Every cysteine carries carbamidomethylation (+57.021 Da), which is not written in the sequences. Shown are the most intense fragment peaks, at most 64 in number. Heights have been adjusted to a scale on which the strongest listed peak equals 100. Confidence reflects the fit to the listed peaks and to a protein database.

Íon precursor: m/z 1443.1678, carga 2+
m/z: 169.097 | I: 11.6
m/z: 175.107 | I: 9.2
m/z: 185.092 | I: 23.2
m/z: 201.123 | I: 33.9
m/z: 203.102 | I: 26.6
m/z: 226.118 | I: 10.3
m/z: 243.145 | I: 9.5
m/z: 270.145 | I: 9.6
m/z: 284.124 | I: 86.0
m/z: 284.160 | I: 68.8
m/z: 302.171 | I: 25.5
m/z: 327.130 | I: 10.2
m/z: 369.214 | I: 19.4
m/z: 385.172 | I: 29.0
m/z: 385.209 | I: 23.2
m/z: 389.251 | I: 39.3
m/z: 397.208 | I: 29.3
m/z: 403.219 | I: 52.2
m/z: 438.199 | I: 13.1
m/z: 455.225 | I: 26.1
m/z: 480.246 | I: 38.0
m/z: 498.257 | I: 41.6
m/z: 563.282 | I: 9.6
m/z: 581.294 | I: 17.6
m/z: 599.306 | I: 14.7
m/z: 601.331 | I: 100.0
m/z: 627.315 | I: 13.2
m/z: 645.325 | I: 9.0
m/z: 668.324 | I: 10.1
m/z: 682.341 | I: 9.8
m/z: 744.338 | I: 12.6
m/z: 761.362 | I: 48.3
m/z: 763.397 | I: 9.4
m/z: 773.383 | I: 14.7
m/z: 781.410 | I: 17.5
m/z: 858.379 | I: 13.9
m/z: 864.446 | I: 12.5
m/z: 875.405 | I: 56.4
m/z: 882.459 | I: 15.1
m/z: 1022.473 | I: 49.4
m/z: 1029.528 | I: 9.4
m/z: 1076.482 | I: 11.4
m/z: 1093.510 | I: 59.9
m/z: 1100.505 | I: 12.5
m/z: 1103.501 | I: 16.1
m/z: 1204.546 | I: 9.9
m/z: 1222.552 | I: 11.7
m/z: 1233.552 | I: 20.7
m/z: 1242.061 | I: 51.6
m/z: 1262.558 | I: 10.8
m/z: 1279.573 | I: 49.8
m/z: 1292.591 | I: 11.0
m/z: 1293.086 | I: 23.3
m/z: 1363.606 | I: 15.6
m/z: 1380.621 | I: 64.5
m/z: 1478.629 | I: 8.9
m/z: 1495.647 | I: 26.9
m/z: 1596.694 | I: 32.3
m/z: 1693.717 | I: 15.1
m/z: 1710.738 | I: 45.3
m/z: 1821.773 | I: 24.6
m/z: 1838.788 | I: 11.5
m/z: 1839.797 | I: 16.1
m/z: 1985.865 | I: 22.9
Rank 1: TTVTPADLTFQNTDTGEAFNCPDNKK
Match probability: 0.99
Precursor mass error: +0.9 ppm; Bond coverage: 18 of 25; Protein match: Hypothetical lipoprotein (Fjoh_2510, A5FGY9); Observed mass: 2884.321 Da
Ions assigned: 169.097: int. PA | 175.107: a2 | 185.092: b2-H2O | 201.123: int. TV | 203.102: b2 | 243.145: int. NK | 270.145: int. TPA | 284.124: int. PAD | 284.160: b3-H2O | 302.171: b3 | 327.130: int. PDN | 369.214: int. VTPA | 385.172: int. TPAD | 385.209: b4-H2O | 389.251: y3 | 397.208: int. PADL | 403.219: b4 | 455.225: int. PDNK | 498.257: int. PADLT | 601.331: y5 | 645.325: int. PADLTF | 668.324: b7-H2O | 744.338: y6-NH3 | 761.362: y6 | 781.410: b8-H2O | 858.379: y7-NH3 | 875.405: y7 | 882.459: b9-H2O | 1022.473: y8 | 1029.528: b10-H2O | 1076.482: y9-NH3 | 1093.510: y9 | 1100.505: y19++ | 1204.546: y10-H2O | 1222.552: y10 | 1233.552: y22-NH3++ | 1242.061: y22++ | 1262.558: y11-NH3 | 1279.573: y11 | 1292.591: y23++ | 1293.086: y23++ isotope | 1363.606: y12-NH3 | 1380.621: y12 | 1478.629: y13-NH3 | 1495.647: y13 | 1596.694: y14 | 1693.717: y15-NH3 | 1710.738: y15 | 1821.773: y16-NH3 | 1838.788: y16 | 1839.797: y16 isotope | 1985.865: y17

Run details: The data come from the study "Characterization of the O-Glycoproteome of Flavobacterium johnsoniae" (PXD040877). The sample was sourced from Flavobacterium johnsoniae UW101. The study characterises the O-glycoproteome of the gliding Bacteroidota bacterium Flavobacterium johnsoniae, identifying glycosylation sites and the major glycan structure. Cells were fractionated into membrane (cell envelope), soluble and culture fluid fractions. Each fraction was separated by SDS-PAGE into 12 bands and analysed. Conditions of this sample: strain: UW101; extract: SDS-PAGE gel bands, trypsin digest. Enzyme used for proteolysis: trypsin. Analysis was carried out on Orbitrap Fusion Lumos.